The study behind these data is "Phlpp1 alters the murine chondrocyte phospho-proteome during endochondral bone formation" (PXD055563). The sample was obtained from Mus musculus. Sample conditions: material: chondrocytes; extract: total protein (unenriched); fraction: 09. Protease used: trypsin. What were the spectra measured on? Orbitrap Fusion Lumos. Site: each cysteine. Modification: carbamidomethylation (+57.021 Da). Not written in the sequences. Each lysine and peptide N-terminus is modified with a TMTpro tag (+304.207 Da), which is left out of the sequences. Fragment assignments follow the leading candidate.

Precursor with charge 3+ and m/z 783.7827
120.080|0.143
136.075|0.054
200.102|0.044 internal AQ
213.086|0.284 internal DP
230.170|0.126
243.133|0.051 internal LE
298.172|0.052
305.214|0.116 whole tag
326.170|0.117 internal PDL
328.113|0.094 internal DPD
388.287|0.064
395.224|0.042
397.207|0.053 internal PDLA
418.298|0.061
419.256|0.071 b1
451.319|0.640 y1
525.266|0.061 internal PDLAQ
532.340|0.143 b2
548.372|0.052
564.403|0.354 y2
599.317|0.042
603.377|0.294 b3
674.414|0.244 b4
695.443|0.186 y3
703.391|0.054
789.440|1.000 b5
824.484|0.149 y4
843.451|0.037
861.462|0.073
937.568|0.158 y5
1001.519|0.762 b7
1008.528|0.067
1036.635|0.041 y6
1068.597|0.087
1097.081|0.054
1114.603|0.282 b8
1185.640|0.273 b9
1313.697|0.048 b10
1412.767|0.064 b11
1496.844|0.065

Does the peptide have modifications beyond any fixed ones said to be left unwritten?
No, none.

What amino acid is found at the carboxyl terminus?
The residue is lysine (K).

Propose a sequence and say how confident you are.
NLAADPDLAQVLEMLK
Confidence in the match: high

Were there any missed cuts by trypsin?
No missed cleavages.

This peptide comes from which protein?
N-sulfoglucosamine sulfohydrolase (Sgsh, Q9JHK6), residues 450 to 465.

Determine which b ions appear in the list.
b1, b2, b3, b4, b5, b7, b8, b9, b10 and b11.